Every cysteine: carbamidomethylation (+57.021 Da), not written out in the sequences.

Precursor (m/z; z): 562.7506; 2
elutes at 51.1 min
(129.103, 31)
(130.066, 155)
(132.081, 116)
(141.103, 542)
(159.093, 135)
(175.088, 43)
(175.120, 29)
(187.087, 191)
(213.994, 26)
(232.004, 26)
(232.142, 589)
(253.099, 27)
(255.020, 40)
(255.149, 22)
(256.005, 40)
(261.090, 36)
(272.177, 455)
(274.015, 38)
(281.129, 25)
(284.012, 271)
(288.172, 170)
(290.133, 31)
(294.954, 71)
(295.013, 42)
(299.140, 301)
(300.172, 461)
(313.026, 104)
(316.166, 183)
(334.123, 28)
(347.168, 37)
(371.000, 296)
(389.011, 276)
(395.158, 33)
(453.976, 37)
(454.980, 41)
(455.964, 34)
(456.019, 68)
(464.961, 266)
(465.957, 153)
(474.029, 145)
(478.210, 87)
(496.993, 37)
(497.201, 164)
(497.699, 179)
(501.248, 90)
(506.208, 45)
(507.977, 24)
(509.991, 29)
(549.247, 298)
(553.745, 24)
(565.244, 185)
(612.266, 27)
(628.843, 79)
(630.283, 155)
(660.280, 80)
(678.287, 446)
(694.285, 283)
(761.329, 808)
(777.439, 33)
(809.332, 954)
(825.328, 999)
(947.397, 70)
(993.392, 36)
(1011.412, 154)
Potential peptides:
1. LWM(+15.99)EAMDGR - 99%
Mods: oxidation on M3
Explained intensity: 46%
Cleavages seen: 8 of 8
Source protein: Rho GTPase-activating protein 26 (ARHGAP26, Q9UNA1)
Position in protein: 359-367
Precursor neutral mass: 1123.487 Da
Order taken from the database: none
Assignments: immonium W at 159.093, y1 at 175.120, y2 at 232.142, a2 at 272.177, b2 at 300.172, y3 at 347.168, y4 at 478.210, y8-H2O²⁺ at 497.201, y8-NH3²⁺ at 497.699, y8²⁺ at 506.208, y5 at 549.247, precursor-H2O²⁺ at 553.745, y6-H2O at 660.280, y6 at 678.287, y7-CH4SO at 761.329, y7 at 825.328, y8-H2O at 993.392, y8 at 1011.412

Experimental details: The sample analysed here came from Homo sapiens. The proteins were cleaved with trypsin. The data were collected using HCD fragmentation.